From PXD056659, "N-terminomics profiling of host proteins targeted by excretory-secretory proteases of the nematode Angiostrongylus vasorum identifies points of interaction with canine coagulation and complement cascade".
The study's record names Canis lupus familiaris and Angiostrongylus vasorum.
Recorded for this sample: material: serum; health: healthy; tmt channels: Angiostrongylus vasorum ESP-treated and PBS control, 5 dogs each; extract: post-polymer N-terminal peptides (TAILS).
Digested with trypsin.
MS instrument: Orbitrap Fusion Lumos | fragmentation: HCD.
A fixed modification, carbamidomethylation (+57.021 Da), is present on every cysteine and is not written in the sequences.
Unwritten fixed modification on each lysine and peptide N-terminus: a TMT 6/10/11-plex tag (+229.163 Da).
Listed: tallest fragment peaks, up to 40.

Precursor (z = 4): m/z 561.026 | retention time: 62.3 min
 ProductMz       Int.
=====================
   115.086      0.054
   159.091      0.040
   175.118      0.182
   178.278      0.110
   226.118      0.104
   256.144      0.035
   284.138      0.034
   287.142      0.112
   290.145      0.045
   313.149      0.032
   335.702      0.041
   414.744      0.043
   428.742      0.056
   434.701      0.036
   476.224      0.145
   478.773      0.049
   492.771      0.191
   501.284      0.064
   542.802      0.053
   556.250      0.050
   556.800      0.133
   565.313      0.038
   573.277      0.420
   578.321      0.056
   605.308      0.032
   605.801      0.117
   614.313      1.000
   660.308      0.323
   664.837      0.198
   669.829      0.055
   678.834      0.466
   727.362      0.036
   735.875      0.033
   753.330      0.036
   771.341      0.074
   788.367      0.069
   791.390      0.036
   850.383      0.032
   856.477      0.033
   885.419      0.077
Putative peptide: RHFWQQDEPQSPWDR [almost certain]
Elemental formula: C98[13C]4H142N29[15N]O28
Calculated mass: 2240.0714 Da
Explained intensity: 84%
Cleavages seen: 12 of 14
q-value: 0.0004
From protein: Apolipoprotein A-I (APOA1, P02648)
Protein positions: 19-33
Ion assignments: 614.313 -> b7²⁺ | 678.834 -> b8²⁺ | 573.277 -> y4 | 660.308 -> y5 | 492.771 -> b5²⁺ | 175.118 -> y1 | 476.224 -> y3 | 556.800 -> b6²⁺ | 605.801 -> b7-NH3²⁺ | 287.142 -> y4²⁺ | 226.118 -> int PQ | 885.419 -> y7 | 771.341 -> y6-NH3 | 788.367 -> y6 | 428.742 -> b4²⁺ | 669.829 -> b8-H2O²⁺ | 556.250 -> y4-NH3 | 290.145 -> y2 | 335.702 -> b3²⁺ | 159.091 -> W immonium | 727.362 -> b9²⁺ | 434.701 -> y7-NH3²⁺ | 791.390 -> b10²⁺ | 256.144 -> int PW-CO | 284.138 -> int PW | 856.477 -> b4 | 605.308 -> b7-H2O²⁺ | 313.149 -> int PQS